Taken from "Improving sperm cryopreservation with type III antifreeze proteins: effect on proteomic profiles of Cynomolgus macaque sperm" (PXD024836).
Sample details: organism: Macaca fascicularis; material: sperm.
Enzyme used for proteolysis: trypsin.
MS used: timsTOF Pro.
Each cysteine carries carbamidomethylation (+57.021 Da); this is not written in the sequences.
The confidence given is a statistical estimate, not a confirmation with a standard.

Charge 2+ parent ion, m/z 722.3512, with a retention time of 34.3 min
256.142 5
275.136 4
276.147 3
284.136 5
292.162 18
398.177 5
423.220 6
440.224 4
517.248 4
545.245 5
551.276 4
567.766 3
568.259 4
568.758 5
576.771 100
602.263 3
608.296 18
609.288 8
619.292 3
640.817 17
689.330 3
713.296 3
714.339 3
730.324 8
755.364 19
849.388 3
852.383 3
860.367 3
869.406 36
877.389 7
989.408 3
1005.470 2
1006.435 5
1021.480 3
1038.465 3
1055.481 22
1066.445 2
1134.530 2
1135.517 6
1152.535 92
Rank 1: YKPWNFGQFEK [almost certain, 99%]
PTMs: none | Elemental formula: C71H94N16O17 | Precursor mass error: -7.2 ppm | Matched intensity: 88% | Bond coverage: 8 of 10 | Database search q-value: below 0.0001 | Observed mass: 1442.688 Da | Residues whose order the peaks leave open: F9-K11
Labelled peaks: 256.142 int(PW-CO), 275.136 b2-NH3, 284.136 int(PW), 292.162 b2, 398.177 int(PWN), 423.220 y3, 545.245 int(PWNF), 551.276 y4, 567.766 y9-H2O++, 568.259 y9-NH3++, 568.758 y9-NH3++ iso1, 576.771 y9++, 602.263 int(PWNFG), 608.296 y5, 640.817 y10++, 689.330 b5, 730.324 int(PWNFGQ), 755.364 y6, 852.383 y7-NH3, 869.406 y7, 1021.480 b8, 1038.465 y8-NH3, 1055.481 y8, 1134.530 y9-H2O, 1135.517 y9-NH3, 1152.535 y9